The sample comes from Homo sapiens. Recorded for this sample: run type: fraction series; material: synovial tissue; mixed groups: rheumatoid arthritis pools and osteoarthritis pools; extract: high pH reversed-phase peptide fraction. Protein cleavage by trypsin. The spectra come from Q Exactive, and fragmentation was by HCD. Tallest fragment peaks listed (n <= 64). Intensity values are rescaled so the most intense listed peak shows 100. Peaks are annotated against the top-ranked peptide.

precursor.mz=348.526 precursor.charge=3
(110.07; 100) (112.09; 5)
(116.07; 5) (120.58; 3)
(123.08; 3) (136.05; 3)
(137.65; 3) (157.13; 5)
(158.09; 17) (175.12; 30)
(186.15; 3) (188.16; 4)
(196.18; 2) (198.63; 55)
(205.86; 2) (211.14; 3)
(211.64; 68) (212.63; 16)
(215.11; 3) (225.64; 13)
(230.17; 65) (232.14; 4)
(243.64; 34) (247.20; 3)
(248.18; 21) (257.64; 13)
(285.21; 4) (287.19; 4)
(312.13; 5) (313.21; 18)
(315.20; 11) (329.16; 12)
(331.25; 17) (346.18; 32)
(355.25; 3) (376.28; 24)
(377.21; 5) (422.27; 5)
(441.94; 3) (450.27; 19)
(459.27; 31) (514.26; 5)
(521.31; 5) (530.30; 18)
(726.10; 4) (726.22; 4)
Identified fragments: y1 at 175.12 | y2 at 232.14 | y3 at 346.18 | y4 at 459.27 | y5 at 530.30 | b1 at 377.21 | b2 at 514.26 | b2++ at 257.64 | y1-NH3 at 158.09 | y2-NH3 at 215.11 | y3-NH3 at 329.16 | b2-CH4SO at 450.27 | b3-CH4SO at 521.31 | immonium H at 110.07 | immonium R-NH3 at 112.09 | cleaved tag at 230.17
Candidates, best first:
  [+229.1629]-M[+15.9949]HAINGR (confident, 99%)
Molecular formula: C40[13C]4H75N14[15N]O12S
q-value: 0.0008
Measured neutral mass: 1042.556 Da
Order not fixed by the main ion series: none